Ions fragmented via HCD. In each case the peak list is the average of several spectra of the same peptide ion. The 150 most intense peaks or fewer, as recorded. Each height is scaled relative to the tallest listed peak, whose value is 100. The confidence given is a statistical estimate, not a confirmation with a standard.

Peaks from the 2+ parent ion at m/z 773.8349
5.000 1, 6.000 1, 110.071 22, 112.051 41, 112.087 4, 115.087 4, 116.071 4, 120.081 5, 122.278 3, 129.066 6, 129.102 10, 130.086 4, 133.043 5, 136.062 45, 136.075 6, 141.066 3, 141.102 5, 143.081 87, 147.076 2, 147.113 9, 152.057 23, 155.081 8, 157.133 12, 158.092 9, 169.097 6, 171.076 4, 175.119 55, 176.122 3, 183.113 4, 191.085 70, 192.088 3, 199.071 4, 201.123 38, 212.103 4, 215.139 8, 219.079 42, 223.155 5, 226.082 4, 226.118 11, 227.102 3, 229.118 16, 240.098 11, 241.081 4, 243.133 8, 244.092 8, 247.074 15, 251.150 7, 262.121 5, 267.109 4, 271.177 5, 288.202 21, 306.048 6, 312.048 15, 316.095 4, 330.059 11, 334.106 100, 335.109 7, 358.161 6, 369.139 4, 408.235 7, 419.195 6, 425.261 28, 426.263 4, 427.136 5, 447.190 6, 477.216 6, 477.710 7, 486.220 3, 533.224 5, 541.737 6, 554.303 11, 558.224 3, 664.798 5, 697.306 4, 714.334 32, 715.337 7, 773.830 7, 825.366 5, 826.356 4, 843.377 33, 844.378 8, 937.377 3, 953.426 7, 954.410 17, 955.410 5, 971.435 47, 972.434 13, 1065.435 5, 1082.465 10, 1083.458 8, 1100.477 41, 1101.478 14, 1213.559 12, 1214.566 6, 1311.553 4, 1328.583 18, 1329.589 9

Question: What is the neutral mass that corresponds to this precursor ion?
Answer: Applying (m/z − 1.00728) × 2 yields 1545.655 Da.

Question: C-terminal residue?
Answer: Arginine, i.e. R.

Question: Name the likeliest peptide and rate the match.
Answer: SMDLEQEC[Carbamidomethyl]EHLR (0.99)

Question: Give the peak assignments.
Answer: H immonium = 110.07, R-NH3 immonium = 112.09, C(cam) immonium = 133.04, y1-NH3 = 158.09, y1 = 175.12, y1 iso1 = 176.12, a2 = 191.09, a2 iso1 = 192.09, internal DL-CO = 201.12, internal LE-CO = 215.14, b2 = 219.08, internal HL-CO = 223.16, internal DL = 229.12, internal LE = 243.13, internal MD = 247.07, internal HL = 251.15, internal EH = 267.11, y2-NH3 = 271.18, y2 = 288.20, b3-H2O = 316.10, b3 = 334.11, b3 iso1 = 335.11, internal DLE = 358.16, y3-NH3 = 408.24, a4 = 419.20, y3 = 425.26, y3 iso1 = 426.26, internal C[Carbamidomethyl]EH = 427.14, b4 = 447.19, y7-H2O^2 = 477.22, y7-NH3^2 = 477.71, y7^2 = 486.22, y8-H2O^2 = 541.74, y4 = 554.30, b5-H2O = 558.22, y10^2 = 664.80, y5-NH3 = 697.31, y5 = 714.33, y5 iso1 = 715.34, parent^2 = 773.83, y6-H2O = 825.37, y6-NH3 = 826.36, y6 = 843.38, y6 iso1 = 844.38, y7-H2O = 953.43, y7-NH3 = 954.41, y7-NH3 iso1 = 955.41, y7 = 971.44, y7 iso1 = 972.43, y8-H2O = 1082.47, y8-H2O iso1 = 1083.46, y8 = 1100.48, y8 iso1 = 1101.48, y9 = 1213.56, y9 iso1 = 1214.57, y10-NH3 = 1311.55, y10 = 1328.58, y10 iso1 = 1329.59

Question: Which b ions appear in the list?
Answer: b2, b3 and b4.

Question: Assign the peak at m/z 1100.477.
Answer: m/z 1100.477, ion y8, the last 8 residues (EQECEHLR), charge 1+.